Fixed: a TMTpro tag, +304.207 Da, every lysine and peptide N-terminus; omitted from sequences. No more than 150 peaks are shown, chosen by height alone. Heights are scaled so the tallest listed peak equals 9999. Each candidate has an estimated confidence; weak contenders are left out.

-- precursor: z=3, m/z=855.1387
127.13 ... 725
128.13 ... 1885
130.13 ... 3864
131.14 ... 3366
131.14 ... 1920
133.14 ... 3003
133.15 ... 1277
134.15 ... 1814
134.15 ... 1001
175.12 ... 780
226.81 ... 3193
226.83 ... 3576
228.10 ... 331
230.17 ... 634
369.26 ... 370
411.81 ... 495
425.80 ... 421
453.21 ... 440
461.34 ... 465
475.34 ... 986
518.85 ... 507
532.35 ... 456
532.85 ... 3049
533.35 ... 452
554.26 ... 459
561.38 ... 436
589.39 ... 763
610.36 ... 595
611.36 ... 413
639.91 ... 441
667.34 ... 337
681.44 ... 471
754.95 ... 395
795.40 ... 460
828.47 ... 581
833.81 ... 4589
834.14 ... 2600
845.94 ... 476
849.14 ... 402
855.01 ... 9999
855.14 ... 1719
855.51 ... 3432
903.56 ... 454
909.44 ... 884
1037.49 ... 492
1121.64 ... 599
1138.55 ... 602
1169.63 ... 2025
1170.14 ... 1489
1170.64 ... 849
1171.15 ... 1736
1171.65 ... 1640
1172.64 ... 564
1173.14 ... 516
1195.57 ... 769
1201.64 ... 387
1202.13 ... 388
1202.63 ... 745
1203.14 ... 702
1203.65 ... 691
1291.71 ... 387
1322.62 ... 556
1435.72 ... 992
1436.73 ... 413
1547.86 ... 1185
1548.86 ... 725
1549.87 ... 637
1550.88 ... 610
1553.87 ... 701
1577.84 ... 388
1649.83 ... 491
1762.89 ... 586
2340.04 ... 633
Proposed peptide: KLVDITM[+15.9949]TQNQITYDR (firm, 99%)
Elemental formula: C99[13C]14H189N25[15N]4O35S | Calculated monoisotopic mass: 2562.3973 Da | Precursor mass error: -1.2 ppm | Matched intensity: 47% | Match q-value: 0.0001 | Observed mass: 2562.394 Da | Order taken from the database: Y14-D15
Explained peaks: 833.81 is precursor-CH4SO+++, 130.13 is reporter, 131.14 is reporter, 532.85 is b4++, 133.14 is reporter, 834.14 is precursor-CH4SO+++ 13C, 131.14 is reporter, 128.13 is reporter, 134.15 is reporter, 855.14 is precursor+++, 133.15 is reporter, 134.15 is reporter, 1435.72 is y12-CH4SO+, 475.34 is b3++, 909.44 is y7+, 175.12 is y1+, 589.39 is b5++, 127.13 is reporter, 1138.55 is y9+, 1762.89 is y15-CH4SO+, 1037.49 is y8+, 795.40 is y6+, 554.26 is y4+, 533.35 is b4++ 13C, 639.91 is b6++, 453.21 is y3+, 425.80 is b2++, 1436.73 is y12-CH4SO+ 13C, 849.14 is precursor-H2O+++, 754.95 is b8-H2O++, 369.26 is b1++, 667.34 is y5+

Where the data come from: The enzyme used for digestion was trypsin. Instrument | Orbitrap Fusion Lumos.